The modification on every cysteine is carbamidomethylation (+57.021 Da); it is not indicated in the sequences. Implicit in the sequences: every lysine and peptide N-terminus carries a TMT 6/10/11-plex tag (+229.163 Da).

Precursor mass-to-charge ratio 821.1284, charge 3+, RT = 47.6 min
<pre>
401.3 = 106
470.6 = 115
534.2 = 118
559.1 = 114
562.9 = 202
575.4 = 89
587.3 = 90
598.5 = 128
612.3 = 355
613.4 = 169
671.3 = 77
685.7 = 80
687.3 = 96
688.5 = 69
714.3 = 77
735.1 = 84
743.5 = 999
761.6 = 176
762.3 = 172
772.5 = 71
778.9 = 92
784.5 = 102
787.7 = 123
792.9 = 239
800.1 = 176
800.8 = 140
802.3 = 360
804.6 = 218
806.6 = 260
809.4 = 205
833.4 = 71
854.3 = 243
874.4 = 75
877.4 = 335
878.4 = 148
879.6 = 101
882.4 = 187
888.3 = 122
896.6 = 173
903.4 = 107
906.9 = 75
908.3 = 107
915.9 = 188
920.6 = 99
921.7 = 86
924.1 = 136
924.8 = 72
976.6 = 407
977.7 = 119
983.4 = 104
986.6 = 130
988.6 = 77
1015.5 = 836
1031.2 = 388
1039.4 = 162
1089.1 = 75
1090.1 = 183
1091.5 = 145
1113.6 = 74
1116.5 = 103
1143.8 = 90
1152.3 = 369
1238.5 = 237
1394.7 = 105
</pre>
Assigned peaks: 401.3 -> y3, 714.3 -> y6, 877.4 -> y7, 976.6 -> y8, 1091.5 -> y9, 1238.5 -> y10, 1394.7 -> y12, 762.3 -> y13^2+, 587.3 -> b1, 534.2 -> b5^2+, 562.9 -> b6^2+, 612.3 -> b7^2+, 743.5 -> b9^2+, 792.9 -> b10^2+, 874.4 -> b11^2+, 1031.2 -> b14^2+, 671.3 -> b2-NH3, 915.9 -> b12-H2O^2+, 878.4 -> y7 iso1, 977.7 -> y8 iso1
Best candidate: KTHNQGVFDVYTPDILR (confident, 99%)
PTMs: only the fixed ones
Chemical formula: C106[13C]8H179N27[15N]2O31
Share of listed intensity explained: 41%
Backbone bonds with an ion: 10 of 16
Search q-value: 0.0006
Taxon: Escherichia coli
Residues the ladder does not order: T2-N4, T12-D14, I15-R17

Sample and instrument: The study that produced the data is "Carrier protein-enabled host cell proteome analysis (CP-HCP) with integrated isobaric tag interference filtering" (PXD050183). The sample under study is from Escherichia coli. Digestion: trypsin. These are CID spectra acquired on Orbitrap Fusion. Fragment m/z values are accurate only to about 0.5.